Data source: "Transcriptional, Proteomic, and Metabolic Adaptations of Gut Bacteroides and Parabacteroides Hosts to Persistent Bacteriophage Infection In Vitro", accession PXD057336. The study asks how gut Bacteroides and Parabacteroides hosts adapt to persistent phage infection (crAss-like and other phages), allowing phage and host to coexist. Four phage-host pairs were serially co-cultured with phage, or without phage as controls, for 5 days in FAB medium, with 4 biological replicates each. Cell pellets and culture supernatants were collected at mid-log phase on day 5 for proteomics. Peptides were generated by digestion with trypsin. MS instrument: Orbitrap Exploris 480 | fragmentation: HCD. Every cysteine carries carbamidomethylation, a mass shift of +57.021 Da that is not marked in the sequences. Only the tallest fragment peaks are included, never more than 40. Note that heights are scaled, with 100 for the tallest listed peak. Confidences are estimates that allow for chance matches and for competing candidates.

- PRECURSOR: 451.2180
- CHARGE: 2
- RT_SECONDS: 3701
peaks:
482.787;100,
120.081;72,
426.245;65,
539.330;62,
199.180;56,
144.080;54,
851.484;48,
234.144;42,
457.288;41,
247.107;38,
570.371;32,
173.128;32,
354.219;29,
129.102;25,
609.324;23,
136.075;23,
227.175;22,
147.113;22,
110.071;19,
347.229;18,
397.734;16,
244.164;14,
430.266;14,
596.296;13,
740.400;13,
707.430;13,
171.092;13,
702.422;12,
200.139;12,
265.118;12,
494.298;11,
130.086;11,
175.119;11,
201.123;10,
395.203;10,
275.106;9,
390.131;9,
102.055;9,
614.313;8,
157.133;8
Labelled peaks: 120.08 imm. F; 234.14 y2; 129.10 y1-H2O; 609.32 y5; 136.08 imm. Y; 147.11 y1; 347.23 y3; 265.12 a2; 494.30 y4; 130.09 y1-NH3; 275.11 b2-H2O; 390.13 b3-H2O; 102.06 a1
Best hit: EYDFLSK (confidence 99%)
Formula: C42H60N8O14
Calculated monoisotopic mass: 900.4229 Da
Share of listed intensity explained: 27%
Order taken from the database: E1-Y2
Further peaks fit a co-eluting peptide: ILADGGSIIIGSHLGRPK/4 at m/z 451.77, with 227.18 b2; 244.16 y2; 457.29 y4; 570.37 y5; 614.31 b7; 707.43 y6; 851.48 y8